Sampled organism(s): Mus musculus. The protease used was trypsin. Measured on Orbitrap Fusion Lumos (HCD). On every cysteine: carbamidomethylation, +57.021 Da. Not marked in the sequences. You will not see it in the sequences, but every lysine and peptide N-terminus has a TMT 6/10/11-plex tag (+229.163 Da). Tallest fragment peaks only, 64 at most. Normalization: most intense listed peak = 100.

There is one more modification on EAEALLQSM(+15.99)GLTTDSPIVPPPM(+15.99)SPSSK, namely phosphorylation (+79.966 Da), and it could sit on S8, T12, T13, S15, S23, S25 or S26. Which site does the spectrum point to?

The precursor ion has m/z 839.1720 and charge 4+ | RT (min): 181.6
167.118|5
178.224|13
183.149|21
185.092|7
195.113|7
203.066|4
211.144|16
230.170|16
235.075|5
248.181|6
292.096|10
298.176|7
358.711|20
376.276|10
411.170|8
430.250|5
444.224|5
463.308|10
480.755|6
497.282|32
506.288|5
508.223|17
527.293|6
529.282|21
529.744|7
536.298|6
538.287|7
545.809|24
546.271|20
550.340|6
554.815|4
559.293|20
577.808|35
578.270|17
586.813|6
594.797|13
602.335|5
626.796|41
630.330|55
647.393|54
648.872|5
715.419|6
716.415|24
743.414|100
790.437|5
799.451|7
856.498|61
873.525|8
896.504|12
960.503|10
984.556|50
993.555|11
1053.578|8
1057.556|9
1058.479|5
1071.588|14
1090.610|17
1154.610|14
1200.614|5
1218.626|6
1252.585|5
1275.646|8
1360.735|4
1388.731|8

The peptide is EAEALLQSM(+15.99)GLTTDSPIVPPPM(+15.99)S(+79.97)PSSK; the site is S23. Take y3 at 550.340 and y4 at 647.393: this evidence fits S23 and not S25. The evidence from y2 at 463.308, y3 at 550.340 and y4 at 647.393 fits S23 and not S26. S23 fits y7++ at 529.744, y8++ at 578.270 and y9++ at 626.796; the alternative, S15, fails to.

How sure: 99%
Explained peaks:
376.276,y1
463.308,y2
550.340,y3
647.393,y4
1058.479,y7
529.744,y7++
578.270,y8++
1252.585,y9
626.796,y9++
430.250,b2
559.293,b3
630.330,b4
743.414,b5
856.498,b6
984.556,b7
1071.588,b8
1218.626,b9
1275.646,b10
1388.731,b11
716.415,y5-H3PO4
358.711,y5-H3PO4++
960.503,y7-H3PO4
480.755,y7-H3PO4++
1057.556,y8-H3PO4
529.282,y8-H3PO4++
546.271,y8-CH4SO++
1154.610,y9-H3PO4
577.808,y9-H3PO4++
594.797,y9-CH4SO++
1053.578,b8-H2O
1200.614,b9-H2O
602.335,a4
715.419,a5
1360.735,a11
167.118,internal-PP-CO
183.149,internal-PI-CO
185.092,internal-SP
195.113,internal-PP
203.066,internal-DS
211.144,internal-PI
235.075,internal-SM(+15.99)
292.096,internal-SM(+15.99)G
298.176,internal-SPI
230.170,intact tag